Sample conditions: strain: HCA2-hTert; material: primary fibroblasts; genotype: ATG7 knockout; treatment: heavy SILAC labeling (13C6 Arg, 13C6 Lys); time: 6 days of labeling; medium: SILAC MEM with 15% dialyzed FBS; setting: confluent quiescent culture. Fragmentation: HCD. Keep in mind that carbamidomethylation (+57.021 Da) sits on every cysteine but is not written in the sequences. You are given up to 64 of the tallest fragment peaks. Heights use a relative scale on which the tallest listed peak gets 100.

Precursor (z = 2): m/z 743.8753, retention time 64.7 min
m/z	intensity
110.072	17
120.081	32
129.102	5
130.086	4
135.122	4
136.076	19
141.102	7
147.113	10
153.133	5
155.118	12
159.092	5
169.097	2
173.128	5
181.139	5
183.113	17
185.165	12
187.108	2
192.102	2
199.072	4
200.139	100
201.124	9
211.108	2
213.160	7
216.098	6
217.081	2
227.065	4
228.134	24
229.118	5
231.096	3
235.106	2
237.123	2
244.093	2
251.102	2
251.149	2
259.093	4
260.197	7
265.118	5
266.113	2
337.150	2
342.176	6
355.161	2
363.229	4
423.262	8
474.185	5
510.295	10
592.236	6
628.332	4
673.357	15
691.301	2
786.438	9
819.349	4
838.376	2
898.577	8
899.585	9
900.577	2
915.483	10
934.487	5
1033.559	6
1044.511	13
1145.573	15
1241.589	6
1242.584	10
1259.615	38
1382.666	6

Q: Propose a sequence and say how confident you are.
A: NINTEELYSYLK 99%

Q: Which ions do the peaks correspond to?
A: 147.113 y1, 260.197 y2, 423.262 y3, 510.295 y4, 673.357 y5, 786.438 y6, 915.483 y7, 1145.573 y9, 1259.615 y10, 228.134 b2, 342.176 b3, 129.102 y1-H2O, 130.086 y1-NH3, 1242.584 y10-NH3, 211.108 b2-NH3, 200.139 a2, 216.098 int(NT), 231.096 int(TE), 251.102 int(YS), 259.093 int(EE), 474.185 int(NTEE), 136.076 imm. Y

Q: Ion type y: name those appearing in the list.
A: y1, y2, y3, y4, y5, y6, y7, y9 and y10.